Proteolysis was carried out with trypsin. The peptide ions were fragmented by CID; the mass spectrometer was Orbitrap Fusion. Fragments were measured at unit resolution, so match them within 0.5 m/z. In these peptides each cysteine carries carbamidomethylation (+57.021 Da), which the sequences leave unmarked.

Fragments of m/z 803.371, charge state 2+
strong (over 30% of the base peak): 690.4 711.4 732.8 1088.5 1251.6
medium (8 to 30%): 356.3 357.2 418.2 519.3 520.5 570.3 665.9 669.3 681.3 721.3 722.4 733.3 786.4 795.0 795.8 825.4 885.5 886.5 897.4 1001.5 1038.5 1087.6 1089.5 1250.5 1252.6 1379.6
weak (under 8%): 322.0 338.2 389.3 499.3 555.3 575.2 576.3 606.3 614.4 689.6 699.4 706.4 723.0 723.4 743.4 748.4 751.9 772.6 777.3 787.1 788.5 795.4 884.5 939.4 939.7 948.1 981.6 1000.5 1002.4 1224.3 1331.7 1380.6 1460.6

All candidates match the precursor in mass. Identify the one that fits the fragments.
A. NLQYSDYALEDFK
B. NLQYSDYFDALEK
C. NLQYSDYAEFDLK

The answer is B. Matched ions (b and y): 11 for A, 13 for B and 11 for C.

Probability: 99%
Peaks accounted for: {"b3-H2O+": 338.2, "b3+": 356.3, "y3+": 389.3, "b4+": 519.3, "y5+": 575.2, "b5+": 606.3, "b6+": 721.3, "y6+": 722.4, "b7+": 884.5, "y7+": 885.5, "y7+ isotope": 886.5, "y8+": 1000.5, "y9+": 1087.6, "y10+": 1250.5}